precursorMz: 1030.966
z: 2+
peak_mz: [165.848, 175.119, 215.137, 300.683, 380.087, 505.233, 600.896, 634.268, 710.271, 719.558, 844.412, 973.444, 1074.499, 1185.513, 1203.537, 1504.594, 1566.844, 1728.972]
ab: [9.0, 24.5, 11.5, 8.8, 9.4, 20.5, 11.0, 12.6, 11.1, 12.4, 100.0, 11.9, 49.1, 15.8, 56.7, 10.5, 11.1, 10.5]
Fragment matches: 175.119 [y1]; 505.233 [y4]; 634.268 [y5]; 844.412 [y7]; 973.444 [y8]; 1074.499 [y9]; 1203.537 [y10]; 1185.513 [y10-H2O]; 215.137 [a2]
Suggested sequence: IEDSGENLETEPLESQDR
Confidence: fairly high, 90%
Other candidates: n/a
Molecular formula: C83H133N23O38; Theoretical neutral mass: 2059.9182 Da; Matched intensity: 76%; Backbone bonds with an ion: 7 of 17; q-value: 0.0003; From protein: Ribonuclease P protein subunit p38 (RPP38, P78345); Residues: 212-229; Protein's organism: Homo sapiens; Precursor neutral mass: 2059.917 Da; Order taken from the database: I1-L8, P12-L13, S15-D17

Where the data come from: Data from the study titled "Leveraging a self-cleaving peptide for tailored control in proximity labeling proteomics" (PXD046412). The sample was prepared from Homo sapiens. Conditions of this sample: material: cells; extract: streptavidin pull-down of biotinylated proteins. The protease used was trypsin. Measured on Q Exactive HF. The peak lists were processed by MaxQuant, which moves fragments of known charge to their 1+ m/z.